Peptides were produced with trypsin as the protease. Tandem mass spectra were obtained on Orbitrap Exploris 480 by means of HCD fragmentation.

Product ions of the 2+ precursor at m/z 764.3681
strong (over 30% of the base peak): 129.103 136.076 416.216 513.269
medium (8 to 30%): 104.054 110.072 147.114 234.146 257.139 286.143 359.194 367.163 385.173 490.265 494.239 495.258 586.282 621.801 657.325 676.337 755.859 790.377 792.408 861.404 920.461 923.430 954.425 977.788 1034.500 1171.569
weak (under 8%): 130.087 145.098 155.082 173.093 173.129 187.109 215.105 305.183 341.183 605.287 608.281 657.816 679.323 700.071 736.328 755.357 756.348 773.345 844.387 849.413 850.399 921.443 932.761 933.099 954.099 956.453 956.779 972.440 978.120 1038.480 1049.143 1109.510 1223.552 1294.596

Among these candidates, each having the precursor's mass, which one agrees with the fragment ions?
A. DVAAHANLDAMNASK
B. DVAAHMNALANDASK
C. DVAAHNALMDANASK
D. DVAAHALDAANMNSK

C - DVAAHNALMDANASK.

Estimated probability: 99%
Marked peaks:
y1	147.114
y2	234.146
y3	305.183
y5	490.265
y6	605.287
y7	736.328
y8	849.413
y9	920.461
y10	1034.500
y11	1171.569
y11++	586.282
y12++	621.801
y13++	657.325
b2	215.105
b3	286.143
b5	494.239
b6	608.281
b7	679.323
b8	792.408
b9	923.430
b10	1038.480
b11	1109.510
b12	1223.552
b13	1294.596
y1-H2O	129.103
y1-NH3	130.087
a2	187.109
precursor-H2O++	755.357
precursor-NH3++	755.859
imm(M)	104.054
imm(H)	110.072